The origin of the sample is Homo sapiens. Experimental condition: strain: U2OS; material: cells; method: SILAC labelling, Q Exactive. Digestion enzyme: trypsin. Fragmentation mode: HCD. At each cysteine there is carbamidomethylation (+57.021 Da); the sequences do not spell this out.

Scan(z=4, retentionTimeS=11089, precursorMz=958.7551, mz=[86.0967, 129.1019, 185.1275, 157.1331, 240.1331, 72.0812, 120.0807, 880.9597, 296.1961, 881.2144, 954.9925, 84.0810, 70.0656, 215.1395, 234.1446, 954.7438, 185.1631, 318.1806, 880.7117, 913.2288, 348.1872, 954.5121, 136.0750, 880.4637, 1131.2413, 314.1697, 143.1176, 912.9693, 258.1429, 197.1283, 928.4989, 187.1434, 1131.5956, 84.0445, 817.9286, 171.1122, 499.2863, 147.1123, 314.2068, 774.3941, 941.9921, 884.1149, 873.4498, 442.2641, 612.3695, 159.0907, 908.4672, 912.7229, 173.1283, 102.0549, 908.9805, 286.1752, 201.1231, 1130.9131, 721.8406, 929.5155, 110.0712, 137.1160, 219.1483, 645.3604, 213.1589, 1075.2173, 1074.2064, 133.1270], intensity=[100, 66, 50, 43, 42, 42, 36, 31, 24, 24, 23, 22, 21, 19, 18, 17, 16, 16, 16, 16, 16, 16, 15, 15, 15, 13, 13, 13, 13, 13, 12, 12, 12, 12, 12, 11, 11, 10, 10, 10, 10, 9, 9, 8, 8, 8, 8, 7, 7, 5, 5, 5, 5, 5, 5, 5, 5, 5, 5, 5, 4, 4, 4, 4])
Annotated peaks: 147.11: y1, 234.14: y2, 348.19: y3, 908.47: y9, 817.93: y15^2, 1074.21: y29^3, 1130.91: y31^3, 880.46: y32^4, 912.72: y33^4, 185.13: b2, 314.17: b3, 442.26: b4, 499.29: b5, 612.37: b6, 941.99: b17^2, 129.10: y1-H2O, 157.13: a2, 286.18: a3, 70.07: immonium P, 72.08: immonium V, 84.04: immonium E-H2O, 84.08: immonium K-NH3, 86.10: immonium L/I, 102.05: immonium E, 880.71: y32^4 13C, 880.96: y32^4 13C2, 881.21: y32^4 13C3, 912.97: y33^4 13C, 1131.24: y31^3 13C
Best candidate: ALEKGIEILTDMSRPVELSDRETLLNSATTSLNSK
Confidence: fairly high
Close rivals: none in contention
Mods: none | Theoretical neutral mass: 3830.9935 Da | Intensity explained: 59% | Order not fixed by the main ion series: A1-L2, E7-E17, L18-D20, R21-N26, S27-L32